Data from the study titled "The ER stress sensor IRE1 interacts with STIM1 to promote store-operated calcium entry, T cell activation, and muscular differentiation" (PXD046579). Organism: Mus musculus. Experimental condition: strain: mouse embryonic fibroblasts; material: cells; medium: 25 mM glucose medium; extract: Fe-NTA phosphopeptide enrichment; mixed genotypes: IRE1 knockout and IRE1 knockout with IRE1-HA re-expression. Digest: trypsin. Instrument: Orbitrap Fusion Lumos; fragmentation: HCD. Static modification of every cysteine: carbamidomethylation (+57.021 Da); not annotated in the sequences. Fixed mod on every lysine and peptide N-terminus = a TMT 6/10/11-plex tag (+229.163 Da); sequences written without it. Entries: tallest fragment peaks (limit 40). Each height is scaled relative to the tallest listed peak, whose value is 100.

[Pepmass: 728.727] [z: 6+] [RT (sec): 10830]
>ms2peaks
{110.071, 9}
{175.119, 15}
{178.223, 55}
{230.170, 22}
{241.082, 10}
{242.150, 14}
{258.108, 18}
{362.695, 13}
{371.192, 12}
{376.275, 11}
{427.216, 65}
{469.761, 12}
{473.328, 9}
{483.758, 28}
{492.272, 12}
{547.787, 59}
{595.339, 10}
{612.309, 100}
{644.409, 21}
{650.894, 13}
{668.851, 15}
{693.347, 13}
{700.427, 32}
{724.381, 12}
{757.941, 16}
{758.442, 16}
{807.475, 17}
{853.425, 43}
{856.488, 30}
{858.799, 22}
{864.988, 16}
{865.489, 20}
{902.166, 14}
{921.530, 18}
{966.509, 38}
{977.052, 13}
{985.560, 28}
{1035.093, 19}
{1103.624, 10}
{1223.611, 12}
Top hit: LHDEEIQELQAQIQEQHVQIDVDVSKPDLTAALR (secure)
Mods: only the fixed ones | Intensity explained: 84% | Bonds covered: 20 of 33 | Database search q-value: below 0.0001 | Protein's organism: Mus musculus | Precursor neutral mass: 4366.318 Da | Stretches of unproven order: L1-D3, Q10-Q12, I13-Q16, S25-K26, P27-D28, L29-L33
Fragment assignments: 110.071 (immonium H) | 175.119 (y1) | 230.170 (whole tag) | 242.150 (IQ internal) | 258.108 (QE internal) | 362.695 (b4(2+)) | 371.192 (EIQ internal) | 427.216 (b5(2+)) | 483.758 (b6(2+)) | 547.787 (b7(2+)) | 595.339 (b3) | 612.309 (b8(2+)) | 644.409 (y6) | 650.894 (y10(2+)) | 668.851 (b9(2+)) | 700.427 (y11(2+)) | 724.381 (b4) | 757.941 (y12(2+)) | 758.442 (y12(2+) isotope) | 807.475 (y13(2+)) | 853.425 (b5) | 856.488 (y8) | 864.988 (y14(2+)) | 865.489 (y14(2+) isotope) | 902.166 (y22(3+)) | 921.530 (y15(2+)) | 966.509 (b6) | 977.052 (y16-NH3(2+)) | 985.560 (y16(2+)) | 1035.093 (y17(2+)) | 1103.624 (y18(2+)) | 1223.611 (b8)